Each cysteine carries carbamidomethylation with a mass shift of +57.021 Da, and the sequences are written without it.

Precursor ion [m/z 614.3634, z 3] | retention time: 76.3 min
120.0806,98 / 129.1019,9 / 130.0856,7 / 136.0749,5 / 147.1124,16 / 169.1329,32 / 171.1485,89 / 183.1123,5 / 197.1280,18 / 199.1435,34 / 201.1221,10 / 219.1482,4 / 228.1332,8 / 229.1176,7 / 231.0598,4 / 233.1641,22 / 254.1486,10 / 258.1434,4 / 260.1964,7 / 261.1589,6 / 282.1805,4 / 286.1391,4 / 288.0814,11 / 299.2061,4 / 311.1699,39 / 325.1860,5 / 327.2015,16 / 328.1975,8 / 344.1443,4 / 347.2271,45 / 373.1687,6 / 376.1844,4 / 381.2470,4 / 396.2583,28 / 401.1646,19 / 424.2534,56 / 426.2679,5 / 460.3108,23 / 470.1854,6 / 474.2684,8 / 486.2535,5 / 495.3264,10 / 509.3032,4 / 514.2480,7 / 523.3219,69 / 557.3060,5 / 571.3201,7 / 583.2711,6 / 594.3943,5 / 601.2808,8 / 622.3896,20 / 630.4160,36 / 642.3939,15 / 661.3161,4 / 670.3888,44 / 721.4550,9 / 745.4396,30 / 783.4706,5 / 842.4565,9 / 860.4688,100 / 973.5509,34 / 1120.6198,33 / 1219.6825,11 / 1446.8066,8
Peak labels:
ion	m/z
y1	147.1124
y2	260.1964
y3	347.2271
y4	460.3108
y6	630.4160
y7	745.4396
y8	860.4688
y9	973.5509
y10	1120.6198
y11	1219.6825
y14	1446.8066
b2	199.1435
b6	509.3032
b7	622.3896
b8	721.4550
y1-H2O	129.1019
y1-NH3	130.0856
y8-H2O	842.4565
a2	171.1485
a7	594.3943
int VP-CO	169.1329
int IS-H2O	183.1123
int VP	197.1280
int IS	201.1221
int GGI	228.1332
int ID	229.1176
int DD	231.0598
int FI-CO	233.1641
int PVG	254.1486
int FI	261.1589
int DGL	286.1391
int DDG	288.0814
int PVGG	311.1699
int VGGI	327.2015
int IDD	344.1443
int FID	376.1844
int IDDG	401.1646
int PVGGI	424.2534
int PVGGIV	523.3219
imm(F)	120.0806
Best hit: VVPVGGIVFIDDGLISLK
Est. probability: 0.99
Mods: none
Formula: C87H145N19O24
Monoisotopic mass: 1840.0710 Da
Error: -1.4 ppm
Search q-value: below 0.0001
Protein: Pyruvate kinase (LOC116300021, A0A6P8I9C5)
Residues: 165-182
Measured neutral mass: 1840.068 Da
Residues the ladder does not order: P3-V4, G13-L14

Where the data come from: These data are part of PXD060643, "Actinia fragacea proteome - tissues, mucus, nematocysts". The biological material was derived from Actinia fragacea. Recorded for this sample: material: nematocysts; extract: SDT buffer protein extract, trypsin digest. The protein sample was treated with trypsin for digestion. The instrument was Q Exactive HF.